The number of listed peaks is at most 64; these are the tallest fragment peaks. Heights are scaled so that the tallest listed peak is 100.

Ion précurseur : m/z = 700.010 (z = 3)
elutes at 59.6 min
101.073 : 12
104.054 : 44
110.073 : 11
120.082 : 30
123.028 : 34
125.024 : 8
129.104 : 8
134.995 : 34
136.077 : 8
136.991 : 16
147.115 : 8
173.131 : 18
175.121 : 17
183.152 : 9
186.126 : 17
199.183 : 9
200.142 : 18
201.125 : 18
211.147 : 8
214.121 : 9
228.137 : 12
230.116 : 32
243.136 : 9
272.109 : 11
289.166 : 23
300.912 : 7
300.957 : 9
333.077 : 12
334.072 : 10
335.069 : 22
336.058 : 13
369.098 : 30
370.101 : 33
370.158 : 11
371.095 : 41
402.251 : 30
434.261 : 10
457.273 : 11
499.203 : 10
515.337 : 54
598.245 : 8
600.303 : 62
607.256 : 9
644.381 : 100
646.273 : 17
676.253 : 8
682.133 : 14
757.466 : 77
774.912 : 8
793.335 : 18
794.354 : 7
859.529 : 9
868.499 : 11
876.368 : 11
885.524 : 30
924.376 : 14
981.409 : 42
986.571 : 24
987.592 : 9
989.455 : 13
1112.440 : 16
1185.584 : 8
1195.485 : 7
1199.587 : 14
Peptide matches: {"TMHEFFMGMTQLELINR": 0.99}
Formula: C92H144N24O26S3 | Calculated monoisotopic mass: 2096.9846 Da | Intensity explained: 55% | Bond coverage: 14 of 16 | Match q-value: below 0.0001 | Protein: HD domain-containing protein (KII88_01780, A0AB35FXA0) | Protein positions: 2-18 | Protein's organism: Leuconostoc gelidum | Stretches of unproven order: T1-H3
Labelled peaks:
101.073: Q immonium
104.054: M immonium
110.073: H immonium
120.082: F immonium
175.121: y1
200.142: internal IN-CO
228.137: internal IN
230.116: internal TQ
243.136: internal LE
289.166: y2
370.158: b3
402.251: y3
434.261: y7-H2O 2+
499.203: b4
515.337: y4
598.245: b10-H2O 2+
607.256: b10 2+
644.381: y5
646.273: b5
757.466: y6
793.335: b6
868.499: y7-NH3
885.524: y7
924.376: b7
981.409: b8
986.571: y8
1112.440: b9
1195.485: b10-H2O

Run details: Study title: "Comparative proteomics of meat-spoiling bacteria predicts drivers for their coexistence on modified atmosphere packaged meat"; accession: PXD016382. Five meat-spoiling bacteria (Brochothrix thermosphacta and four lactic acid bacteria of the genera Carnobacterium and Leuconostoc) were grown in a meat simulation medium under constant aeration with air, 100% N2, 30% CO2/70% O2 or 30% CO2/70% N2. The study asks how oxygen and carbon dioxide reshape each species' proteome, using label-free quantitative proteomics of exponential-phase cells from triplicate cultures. The sample: material: bacterial cells; medium: meat simulation medium; time: exponential growth phase. Protein digestion was performed with trypsin. Fragmentation by HCD; spectra measured on Q Exactive HF-X.